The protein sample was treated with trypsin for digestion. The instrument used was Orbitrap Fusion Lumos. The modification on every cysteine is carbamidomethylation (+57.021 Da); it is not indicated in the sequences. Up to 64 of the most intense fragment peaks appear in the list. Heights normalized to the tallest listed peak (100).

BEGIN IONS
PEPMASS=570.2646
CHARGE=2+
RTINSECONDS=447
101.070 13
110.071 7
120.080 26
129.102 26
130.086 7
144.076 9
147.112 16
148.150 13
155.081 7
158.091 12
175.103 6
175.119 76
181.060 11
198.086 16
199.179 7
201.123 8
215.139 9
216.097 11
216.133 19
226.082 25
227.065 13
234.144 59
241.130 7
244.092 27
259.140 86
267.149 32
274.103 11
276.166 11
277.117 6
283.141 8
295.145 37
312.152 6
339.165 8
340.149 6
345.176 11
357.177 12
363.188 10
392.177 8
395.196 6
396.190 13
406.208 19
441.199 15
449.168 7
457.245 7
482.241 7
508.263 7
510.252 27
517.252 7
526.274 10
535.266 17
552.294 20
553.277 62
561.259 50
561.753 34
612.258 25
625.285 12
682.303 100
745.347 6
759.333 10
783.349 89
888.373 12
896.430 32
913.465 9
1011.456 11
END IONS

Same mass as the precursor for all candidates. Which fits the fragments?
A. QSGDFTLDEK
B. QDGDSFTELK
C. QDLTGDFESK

Option C. How many b and y ions match? 3 for A, 4 for B and 12 for C.

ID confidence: 99%
Peak identities: 682.303 y_6+, 783.349 y_7+, 234.144 y_2+, 561.259 parent-H2O++, 561.753 parent-NH3++, 896.430 y_8+, 510.252 y_4+, 244.092 b_2+, 129.102 y_1-H2O+, 120.080 imm F, 612.258 b_6-H2O+, 226.082 b_2-H2O+, 216.133 y_2-H2O+, 147.112 y_1+, 441.199 b_4-NH3+, 101.070 a_1+, 227.065 b_2-NH3+, 888.373 b_8-H2O+, 357.177 b_3+, 625.285 y_5+, 345.176 y_3-H2O+, 1011.456 y_9+, 274.103 int TGD, 216.097 a_2+, 363.188 y_3+, 759.333 b_7-H2O+, 215.139 int LT, 339.165 b_3-H2O+, 392.177 y_7++, 449.168 int GDFE, 130.086 y_1-NH3+, 340.149 b_3-NH3+, 277.117 int FE